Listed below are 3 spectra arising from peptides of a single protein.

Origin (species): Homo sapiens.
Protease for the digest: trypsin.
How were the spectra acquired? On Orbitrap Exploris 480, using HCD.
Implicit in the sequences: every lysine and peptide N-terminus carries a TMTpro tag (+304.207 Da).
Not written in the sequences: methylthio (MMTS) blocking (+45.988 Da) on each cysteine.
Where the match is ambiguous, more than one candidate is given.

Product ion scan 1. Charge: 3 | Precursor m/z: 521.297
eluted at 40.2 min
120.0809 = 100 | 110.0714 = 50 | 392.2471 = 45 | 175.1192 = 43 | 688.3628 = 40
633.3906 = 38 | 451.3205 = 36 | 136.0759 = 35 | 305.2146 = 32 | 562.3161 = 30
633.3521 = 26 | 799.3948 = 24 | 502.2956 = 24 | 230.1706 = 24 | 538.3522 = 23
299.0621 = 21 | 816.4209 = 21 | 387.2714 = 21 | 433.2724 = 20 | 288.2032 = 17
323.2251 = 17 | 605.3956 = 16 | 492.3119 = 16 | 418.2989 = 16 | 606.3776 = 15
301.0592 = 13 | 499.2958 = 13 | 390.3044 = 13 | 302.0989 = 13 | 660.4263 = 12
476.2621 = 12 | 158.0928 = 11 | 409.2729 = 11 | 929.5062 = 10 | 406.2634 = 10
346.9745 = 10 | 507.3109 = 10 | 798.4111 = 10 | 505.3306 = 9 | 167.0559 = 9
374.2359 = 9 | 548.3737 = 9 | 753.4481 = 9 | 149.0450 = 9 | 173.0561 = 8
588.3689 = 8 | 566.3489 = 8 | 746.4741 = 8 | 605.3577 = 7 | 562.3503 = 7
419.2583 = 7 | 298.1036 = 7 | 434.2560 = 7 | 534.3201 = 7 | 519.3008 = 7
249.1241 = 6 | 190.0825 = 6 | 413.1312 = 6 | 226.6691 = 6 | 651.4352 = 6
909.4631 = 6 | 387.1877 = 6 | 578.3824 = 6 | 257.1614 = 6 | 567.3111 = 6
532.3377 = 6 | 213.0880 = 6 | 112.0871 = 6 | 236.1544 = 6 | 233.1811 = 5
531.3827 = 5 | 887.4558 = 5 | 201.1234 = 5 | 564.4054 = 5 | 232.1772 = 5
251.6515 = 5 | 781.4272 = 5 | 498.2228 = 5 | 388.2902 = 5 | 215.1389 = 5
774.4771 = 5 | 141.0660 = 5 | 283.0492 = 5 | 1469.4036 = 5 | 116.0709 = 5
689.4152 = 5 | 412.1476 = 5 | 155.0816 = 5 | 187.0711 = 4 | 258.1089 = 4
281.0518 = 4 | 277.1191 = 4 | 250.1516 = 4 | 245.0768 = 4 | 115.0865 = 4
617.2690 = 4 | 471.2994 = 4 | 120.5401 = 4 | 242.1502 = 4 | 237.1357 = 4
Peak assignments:
112.09 → imm. R-NH3
158.09 → y1-NH3
175.12 → y1
251.65 → y4++
257.16 → y2-NH3
302.10 → internal-GED
305.21 → whole tag
387.27 → y3
392.25 → b1
492.31 → a2
502.30 → y4
605.40 → a3
633.39 → b3
688.36 → y6
746.47 → b4
798.41 → y7-H2O
799.39 → y7-NH3
816.42 → y7
929.51 → y8
ID: SQILQGEDIVR - 95%

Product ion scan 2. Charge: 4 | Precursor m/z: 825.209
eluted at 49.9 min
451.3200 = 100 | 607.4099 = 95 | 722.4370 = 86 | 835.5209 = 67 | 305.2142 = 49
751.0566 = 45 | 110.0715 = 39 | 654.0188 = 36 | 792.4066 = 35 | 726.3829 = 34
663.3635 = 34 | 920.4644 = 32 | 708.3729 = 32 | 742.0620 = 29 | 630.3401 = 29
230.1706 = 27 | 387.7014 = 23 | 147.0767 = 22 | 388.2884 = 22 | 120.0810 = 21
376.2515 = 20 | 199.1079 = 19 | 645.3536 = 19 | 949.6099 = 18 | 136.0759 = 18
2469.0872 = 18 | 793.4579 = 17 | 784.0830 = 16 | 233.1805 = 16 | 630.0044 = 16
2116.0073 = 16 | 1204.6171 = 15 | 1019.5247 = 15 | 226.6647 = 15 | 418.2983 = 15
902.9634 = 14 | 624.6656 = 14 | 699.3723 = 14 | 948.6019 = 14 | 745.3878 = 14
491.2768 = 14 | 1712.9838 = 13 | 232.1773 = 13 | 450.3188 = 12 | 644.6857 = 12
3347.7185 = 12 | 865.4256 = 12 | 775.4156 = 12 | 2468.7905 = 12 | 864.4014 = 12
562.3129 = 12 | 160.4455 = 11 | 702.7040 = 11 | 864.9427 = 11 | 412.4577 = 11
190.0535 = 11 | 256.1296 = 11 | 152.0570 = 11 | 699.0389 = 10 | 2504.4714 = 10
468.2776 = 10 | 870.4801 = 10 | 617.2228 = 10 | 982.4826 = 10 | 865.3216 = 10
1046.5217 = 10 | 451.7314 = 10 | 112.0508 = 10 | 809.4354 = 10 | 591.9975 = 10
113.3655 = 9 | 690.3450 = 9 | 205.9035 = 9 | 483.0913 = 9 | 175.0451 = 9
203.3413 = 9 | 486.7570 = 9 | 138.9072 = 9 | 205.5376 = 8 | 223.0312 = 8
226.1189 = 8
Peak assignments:
110.07 → imm. H
136.08 → imm. Y
305.21 → whole tag
376.25 → b1
451.32 → y1
491.28 → b2
562.31 → b3
592.00 → b11+++
607.41 → y3
630.34 → b12+++
645.35 → b4-H2O
654.02 → b13+++
663.36 → b4
708.37 → b14+++
722.44 → y4
751.06 → b15+++
784.08 → b16+++
792.41 → b5
793.46 → y16+++
835.52 → y5
920.46 → b6
948.60 → y6
1019.52 → b7
1204.62 → b9
ID: ADATEQVGQHKDAYQVILDGVK - 99%

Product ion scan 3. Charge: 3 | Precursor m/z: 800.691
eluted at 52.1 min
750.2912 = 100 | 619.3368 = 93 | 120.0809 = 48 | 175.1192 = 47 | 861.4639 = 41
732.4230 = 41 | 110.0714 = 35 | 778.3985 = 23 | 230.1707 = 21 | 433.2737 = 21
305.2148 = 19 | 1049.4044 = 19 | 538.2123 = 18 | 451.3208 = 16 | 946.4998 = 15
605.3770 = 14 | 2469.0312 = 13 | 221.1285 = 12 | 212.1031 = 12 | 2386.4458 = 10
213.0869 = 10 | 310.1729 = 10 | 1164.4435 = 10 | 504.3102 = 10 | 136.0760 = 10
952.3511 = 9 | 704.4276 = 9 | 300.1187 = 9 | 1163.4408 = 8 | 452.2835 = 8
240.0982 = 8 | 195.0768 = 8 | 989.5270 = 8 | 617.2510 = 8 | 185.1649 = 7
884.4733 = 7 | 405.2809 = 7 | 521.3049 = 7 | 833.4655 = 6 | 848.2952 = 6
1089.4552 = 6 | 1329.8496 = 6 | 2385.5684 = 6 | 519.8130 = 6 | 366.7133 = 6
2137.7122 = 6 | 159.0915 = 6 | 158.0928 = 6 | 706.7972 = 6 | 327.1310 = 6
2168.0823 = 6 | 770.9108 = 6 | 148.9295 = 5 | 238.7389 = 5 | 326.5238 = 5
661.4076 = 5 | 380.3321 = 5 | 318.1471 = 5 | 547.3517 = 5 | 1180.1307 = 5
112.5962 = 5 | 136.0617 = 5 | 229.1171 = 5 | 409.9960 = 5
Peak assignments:
120.08 → imm. F
158.09 → y1-NH3
175.12 → y1
212.10 → internal-NP
213.09 → internal-DP
229.12 → internal-DL
300.12 → internal-PSD
305.21 → whole tag
405.28 → a1
433.27 → b1
504.31 → b2
538.21 → y4
619.34 → b3
704.43 → a4
732.42 → b4
750.29 → y6
833.47 → a5
848.30 → y7-NH3
861.46 → b5
952.35 → y8
989.53 → b6
1049.40 → y9
1163.44 → y10
1164.44 → y10 iso1
ID: QADLEQTFNPSDPDCVDR - 99%

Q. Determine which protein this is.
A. Apoptosis inhibitor 5 (API5, Q9BZZ5).

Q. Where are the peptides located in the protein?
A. ADATEQVGQHKDAYQVILDGVK (15-36), SQILQGEDIVR (138-148), QADLEQTFNPSDPDCVDR (220-237).

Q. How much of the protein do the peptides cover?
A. The covered part amounts to 51 of 524 residues (10%).